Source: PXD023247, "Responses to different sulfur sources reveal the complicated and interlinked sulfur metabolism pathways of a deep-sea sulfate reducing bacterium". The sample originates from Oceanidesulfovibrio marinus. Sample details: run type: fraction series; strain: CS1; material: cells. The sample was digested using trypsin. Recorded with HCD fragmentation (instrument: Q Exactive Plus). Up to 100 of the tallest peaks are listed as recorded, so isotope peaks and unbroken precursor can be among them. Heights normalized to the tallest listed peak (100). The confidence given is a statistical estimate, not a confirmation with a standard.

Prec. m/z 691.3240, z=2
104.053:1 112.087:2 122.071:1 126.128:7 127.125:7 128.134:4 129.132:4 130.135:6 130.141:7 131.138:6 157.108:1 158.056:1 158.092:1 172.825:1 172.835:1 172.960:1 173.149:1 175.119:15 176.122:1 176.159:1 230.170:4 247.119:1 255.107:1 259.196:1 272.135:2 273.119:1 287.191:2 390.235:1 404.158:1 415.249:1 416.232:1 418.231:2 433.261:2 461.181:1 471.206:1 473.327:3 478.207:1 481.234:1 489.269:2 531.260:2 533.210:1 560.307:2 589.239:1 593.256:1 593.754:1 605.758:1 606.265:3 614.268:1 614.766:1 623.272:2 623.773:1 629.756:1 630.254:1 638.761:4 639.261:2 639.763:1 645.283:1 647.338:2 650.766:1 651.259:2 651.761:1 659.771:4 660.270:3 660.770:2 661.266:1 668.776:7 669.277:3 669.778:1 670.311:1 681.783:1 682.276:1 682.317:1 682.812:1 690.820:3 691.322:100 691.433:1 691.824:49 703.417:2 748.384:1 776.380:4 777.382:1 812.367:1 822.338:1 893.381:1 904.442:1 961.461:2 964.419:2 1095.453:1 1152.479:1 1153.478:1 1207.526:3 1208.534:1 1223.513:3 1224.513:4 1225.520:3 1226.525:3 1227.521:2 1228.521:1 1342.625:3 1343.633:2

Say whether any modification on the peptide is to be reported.
Yes, this peptide carries a TMT 6/10/11-plex tag on the N-terminus.

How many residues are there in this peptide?
Peptide length = 11 residues.

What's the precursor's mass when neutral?
By the relation M = (m/z − 1.00728) × 2, M is 1380.633 Da.

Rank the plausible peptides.
(+229.16)-GMAASEQGMDR
Conf.: confident, 99%

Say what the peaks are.
175.119 is y1, 478.207 is y4, 606.265 is y5, 822.338 is y7, 893.381 is y8, 964.419 is y9, 1095.453 is y10, 287.191 is b1, 418.231 is b2, 489.269 is b3, 560.307 is b4, 647.338 is b5, 776.380 is b6, 904.442 is b7, 961.461 is b8, 1207.526 is b10, 157.108 is y1-H2O, 158.092 is y1-NH3, 272.135 is y2-H2O, 273.119 is y2-NH3, 404.158 is y3-NH3, 461.181 is y4-NH3, 589.239 is y5-NH3, 259.196 is a1, 390.235 is a2, 748.384 is a6, 682.317 is p-H2O++, 691.322 is p++, 104.053 is immonium M, 112.087 is immonium R-NH3, 230.170 is tag ion, 126.128 is reporter, 127.125 is reporter, 128.134 is reporter, 129.132 is reporter, 130.135 is reporter, 130.141 is reporter, 131.138 is reporter, 176.122 is y1 M+1, 691.824 is p++ M+1, 777.382 is b6 M+1, 1208.534 is b10 M+1

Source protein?
Uridylate kinase (pyrH, A0ABX6NEZ3), residues 60 to 70.

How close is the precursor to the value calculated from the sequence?
By calculation the m/z is 691.3237, which means an error of +0.4 ppm.